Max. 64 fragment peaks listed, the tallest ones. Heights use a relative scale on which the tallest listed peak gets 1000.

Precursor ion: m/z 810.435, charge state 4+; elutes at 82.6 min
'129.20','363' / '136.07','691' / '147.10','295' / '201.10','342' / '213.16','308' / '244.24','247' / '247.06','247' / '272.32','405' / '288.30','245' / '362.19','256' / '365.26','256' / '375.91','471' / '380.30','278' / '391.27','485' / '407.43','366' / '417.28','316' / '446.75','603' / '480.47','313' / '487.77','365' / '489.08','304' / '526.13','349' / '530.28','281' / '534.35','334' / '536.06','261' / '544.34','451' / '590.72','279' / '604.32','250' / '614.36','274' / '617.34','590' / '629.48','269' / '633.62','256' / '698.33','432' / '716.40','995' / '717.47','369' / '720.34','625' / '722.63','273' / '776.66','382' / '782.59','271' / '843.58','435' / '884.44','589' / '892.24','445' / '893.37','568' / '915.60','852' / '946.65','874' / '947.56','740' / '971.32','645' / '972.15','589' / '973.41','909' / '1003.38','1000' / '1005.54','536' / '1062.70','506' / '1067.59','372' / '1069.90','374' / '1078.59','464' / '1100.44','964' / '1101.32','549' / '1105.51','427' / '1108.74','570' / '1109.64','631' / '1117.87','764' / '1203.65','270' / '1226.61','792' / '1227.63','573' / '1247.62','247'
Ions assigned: 1003.38 y9 or y18++, 716.40 y6, 946.65 y17++, 1117.87 y20++, 446.75 b8++, 884.44 b16++, 892.24 b8, 717.47 y6 iso1, 417.28 y3, 530.28 y4, 380.30 b3, 629.48 y5, 536.06 b5, 362.19 b3-H2O, 288.30 y2
Matches:
* ELHVGNNQIQTLGPEHLQNLSSLSVLELR, fairly high
Modifications: none
Calculated monoisotopic mass: 3237.7106 Da
Protein match: Leucine-rich repeat-containing protein 40 (lrrc40, Q6GPJ5)
Residues: 269-297
Protein's organism: Xenopus laevis
Order taken from the database: E1-H3, V4-G5, N6-Q8, Q10-L12, G13-H16, L17-L23, L28-R29

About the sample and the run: The sample was obtained from Xenopus laevis. Sample conditions: material: egg extract; extract: biotinylated H3.3 N-terminal tail peptide pull-down, streptavidin beads. The protein sample was treated with trypsin for digestion. Fragmentation was carried out by HCD, with Orbitrap Fusion as the instrument. Fragment tolerance: 0.5 m/z.